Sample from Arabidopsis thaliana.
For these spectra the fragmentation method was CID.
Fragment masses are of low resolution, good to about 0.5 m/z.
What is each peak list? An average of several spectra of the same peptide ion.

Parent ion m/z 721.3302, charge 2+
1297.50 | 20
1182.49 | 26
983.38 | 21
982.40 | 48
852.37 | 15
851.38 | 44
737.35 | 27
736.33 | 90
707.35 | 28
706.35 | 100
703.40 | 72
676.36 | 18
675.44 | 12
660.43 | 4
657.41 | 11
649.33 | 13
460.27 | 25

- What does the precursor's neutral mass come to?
  Computed: 1440.646 Da. Method: (m/z − 1.00728) × 2.

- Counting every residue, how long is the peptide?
  11 residues in total.

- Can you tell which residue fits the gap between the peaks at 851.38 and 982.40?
  Difference 131.02, in line with methionine (M) (residue mass 131.04).

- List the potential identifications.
  [iTRAQ4plex]-DSIMDSTVNC[Carbamidomethyl]R (0.99)

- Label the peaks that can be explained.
  b3 (460.27) | y5 (649.33) | b5 (706.35) | b5 13C (707.35) | y6 (736.33) | y6 13C (737.35) | y7 (851.38) | y7 13C (852.37) | y8 (982.40) | y8 13C (983.38) | y10 (1182.49)

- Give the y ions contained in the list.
  y5, y6, y7, y8 and y10.

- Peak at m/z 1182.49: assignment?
  The peak at m/z 1182.49 is assigned to y10, which represents the last 10 residues (SIMDSTVNCR), charge 1+.

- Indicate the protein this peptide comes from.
  Aminomethyltransferase, mitochondrial (GDCST, O65396), residues 66 to 76.